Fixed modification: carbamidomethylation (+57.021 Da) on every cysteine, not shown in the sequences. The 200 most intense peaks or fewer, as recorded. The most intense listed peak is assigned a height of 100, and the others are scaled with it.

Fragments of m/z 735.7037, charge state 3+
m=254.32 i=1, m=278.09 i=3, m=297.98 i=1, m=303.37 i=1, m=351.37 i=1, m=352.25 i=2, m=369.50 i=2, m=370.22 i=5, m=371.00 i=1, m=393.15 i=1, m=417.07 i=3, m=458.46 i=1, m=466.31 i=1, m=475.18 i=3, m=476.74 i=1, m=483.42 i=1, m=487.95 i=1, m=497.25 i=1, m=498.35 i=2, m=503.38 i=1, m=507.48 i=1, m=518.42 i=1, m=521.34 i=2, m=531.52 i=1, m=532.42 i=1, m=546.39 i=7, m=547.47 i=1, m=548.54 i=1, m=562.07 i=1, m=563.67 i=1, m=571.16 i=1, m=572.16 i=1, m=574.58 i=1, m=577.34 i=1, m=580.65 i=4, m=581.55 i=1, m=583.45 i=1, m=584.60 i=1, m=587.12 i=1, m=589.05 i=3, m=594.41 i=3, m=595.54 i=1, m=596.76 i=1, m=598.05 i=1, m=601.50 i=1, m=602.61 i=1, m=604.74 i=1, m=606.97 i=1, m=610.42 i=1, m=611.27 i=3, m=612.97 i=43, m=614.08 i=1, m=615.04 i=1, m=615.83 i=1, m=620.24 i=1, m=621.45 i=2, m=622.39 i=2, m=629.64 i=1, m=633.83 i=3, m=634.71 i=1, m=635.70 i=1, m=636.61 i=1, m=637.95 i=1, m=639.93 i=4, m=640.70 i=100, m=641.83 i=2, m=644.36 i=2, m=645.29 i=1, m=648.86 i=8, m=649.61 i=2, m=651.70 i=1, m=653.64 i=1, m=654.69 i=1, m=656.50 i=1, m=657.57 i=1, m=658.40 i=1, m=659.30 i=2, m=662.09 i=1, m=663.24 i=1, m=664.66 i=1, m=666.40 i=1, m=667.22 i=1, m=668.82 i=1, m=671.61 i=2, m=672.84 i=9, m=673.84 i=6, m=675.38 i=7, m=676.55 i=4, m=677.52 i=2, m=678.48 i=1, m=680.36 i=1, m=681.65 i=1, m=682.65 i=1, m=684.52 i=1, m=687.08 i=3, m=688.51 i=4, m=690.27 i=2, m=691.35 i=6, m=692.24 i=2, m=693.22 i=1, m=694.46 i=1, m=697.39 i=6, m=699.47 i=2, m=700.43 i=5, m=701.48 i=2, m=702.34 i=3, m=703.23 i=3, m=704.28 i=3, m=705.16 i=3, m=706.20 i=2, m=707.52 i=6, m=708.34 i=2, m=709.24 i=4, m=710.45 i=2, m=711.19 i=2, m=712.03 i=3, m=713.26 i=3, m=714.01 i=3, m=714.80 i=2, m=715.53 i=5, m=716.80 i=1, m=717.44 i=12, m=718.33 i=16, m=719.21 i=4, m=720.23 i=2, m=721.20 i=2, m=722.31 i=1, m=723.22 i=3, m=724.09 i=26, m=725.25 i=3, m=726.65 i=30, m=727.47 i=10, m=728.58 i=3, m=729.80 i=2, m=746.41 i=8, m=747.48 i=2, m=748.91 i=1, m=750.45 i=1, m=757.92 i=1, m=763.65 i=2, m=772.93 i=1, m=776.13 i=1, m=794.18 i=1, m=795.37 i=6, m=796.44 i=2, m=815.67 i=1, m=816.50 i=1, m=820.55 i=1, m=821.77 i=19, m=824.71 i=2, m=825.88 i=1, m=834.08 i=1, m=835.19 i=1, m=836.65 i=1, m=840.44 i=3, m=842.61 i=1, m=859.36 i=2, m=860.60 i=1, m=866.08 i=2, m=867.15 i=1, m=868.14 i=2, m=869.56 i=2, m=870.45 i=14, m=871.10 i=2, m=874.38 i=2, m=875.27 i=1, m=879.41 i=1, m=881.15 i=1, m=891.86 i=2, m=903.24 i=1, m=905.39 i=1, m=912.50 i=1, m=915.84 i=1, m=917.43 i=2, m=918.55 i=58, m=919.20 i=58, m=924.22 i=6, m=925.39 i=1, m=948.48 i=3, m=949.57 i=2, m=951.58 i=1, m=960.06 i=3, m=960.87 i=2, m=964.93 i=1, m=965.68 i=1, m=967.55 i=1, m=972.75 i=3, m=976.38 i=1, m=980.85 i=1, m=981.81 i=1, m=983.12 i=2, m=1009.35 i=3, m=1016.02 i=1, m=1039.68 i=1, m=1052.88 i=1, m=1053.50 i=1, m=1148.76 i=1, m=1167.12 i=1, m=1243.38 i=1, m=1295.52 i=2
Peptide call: STT(ph)PPPAEPVSLPQEPPKPR (0.75); else S(ph)TTPPPAEPVSLPQEPPKPR (0.20)
These differ only in where the modification sits.
Observed mass: 2204.089 Da
Identified fragments for the first candidate:
mz,ion
640.70,y18-H3PO4+++
918.55,y17++ or b18-H3PO4++
612.97,y17+++
821.77,y15++
870.45,y16++
672.84,y12++
370.22,b3
594.41,y5
948.48,y8
960.06,y18-H3PO4++
949.57,y8 isotope
595.54,y5 isotope

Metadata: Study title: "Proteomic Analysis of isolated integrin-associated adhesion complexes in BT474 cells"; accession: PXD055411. Organism of origin: Homo sapiens. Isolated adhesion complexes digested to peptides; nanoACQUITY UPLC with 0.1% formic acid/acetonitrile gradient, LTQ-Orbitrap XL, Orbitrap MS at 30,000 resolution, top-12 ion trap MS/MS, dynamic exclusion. Recorded for this sample: strain: BT474; material: isolated integrin-associated adhesion complexes. Fragment tolerance: 0.5 m/z.